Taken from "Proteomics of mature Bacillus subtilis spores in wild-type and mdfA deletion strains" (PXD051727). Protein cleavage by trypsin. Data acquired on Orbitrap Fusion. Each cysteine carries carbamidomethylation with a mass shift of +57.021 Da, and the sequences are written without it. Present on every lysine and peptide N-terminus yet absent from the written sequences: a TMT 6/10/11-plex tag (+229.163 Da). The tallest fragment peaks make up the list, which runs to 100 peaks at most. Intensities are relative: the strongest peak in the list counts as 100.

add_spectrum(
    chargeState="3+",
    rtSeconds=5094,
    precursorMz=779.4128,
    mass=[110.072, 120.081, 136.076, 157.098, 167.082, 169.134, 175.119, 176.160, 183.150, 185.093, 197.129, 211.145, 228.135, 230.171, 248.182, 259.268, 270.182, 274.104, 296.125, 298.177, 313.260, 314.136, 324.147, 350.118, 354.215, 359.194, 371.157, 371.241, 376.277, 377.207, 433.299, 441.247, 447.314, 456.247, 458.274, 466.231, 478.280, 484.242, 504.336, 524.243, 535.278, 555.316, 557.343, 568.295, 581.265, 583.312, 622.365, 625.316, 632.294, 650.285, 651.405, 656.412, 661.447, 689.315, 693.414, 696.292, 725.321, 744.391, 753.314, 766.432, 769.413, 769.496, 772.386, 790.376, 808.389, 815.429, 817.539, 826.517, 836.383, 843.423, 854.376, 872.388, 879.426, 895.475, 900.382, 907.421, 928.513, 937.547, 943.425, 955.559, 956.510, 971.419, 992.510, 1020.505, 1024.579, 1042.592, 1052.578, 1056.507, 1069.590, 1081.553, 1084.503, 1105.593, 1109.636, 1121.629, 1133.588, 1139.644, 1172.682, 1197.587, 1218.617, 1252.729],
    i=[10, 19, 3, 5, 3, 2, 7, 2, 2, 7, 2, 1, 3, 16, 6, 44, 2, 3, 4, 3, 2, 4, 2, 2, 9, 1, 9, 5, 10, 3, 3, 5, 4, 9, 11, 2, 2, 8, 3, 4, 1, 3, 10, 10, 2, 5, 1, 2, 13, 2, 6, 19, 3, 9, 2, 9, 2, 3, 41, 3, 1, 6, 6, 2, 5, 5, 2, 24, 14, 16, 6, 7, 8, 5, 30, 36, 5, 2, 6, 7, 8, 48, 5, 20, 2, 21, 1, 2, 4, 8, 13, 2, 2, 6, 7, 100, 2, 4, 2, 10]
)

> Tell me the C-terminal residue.
R = arginine.

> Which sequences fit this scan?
{"M(ox)M(ox)GDGFAILPSEGIVVSPVR": "99%"}

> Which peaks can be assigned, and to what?
immonium F (120.081) | int. PS-CO (157.098) | int. PS-H2O (167.082) | int. PV-CO (169.134) | y1 (175.119) | int. LP-CO (183.150) | int. PS (185.093) | int. PV (197.129) | int. LP (211.145) | whole tag (230.171) | int. GIV (270.182) | int. SEG (274.104) | int. PSE-H2O (296.125) | int. LPS (298.177) | int. PSE (314.136) | y3-NH3 (354.215) | int. PSEG (371.157) | y3 (371.241) | b1 (377.207) | y4-NH3 (441.247) | y4 (458.274) | y9++ (478.280) | int. PSEGI (484.242) | b2 (524.243) | y5 (557.343) | b3 (581.265) | int. PSEGIV (583.312) | b4-CH4SO (632.294) | y6 (656.412) | b5-CH4SO (689.315) | b4 (696.292) | a5 (725.321) | b5 (753.314) | y7 (769.496) | y8 (826.517) | b6-CH4SO (836.383) | a6 (872.388) | b6 (900.382) | b7-CH4SO (907.421) | y9-H2O (937.547) | a7 (943.425) | y9 (955.559) | b7 (971.419) | b8-CH4SO (1020.505) | y10-H2O (1024.579) | y10 (1042.592) | a8 (1056.507) | b8 (1084.503) | y11-H2O (1121.629) | b9-CH4SO (1133.588) | y11 (1139.644) | b9 (1197.587) | y12 (1252.729)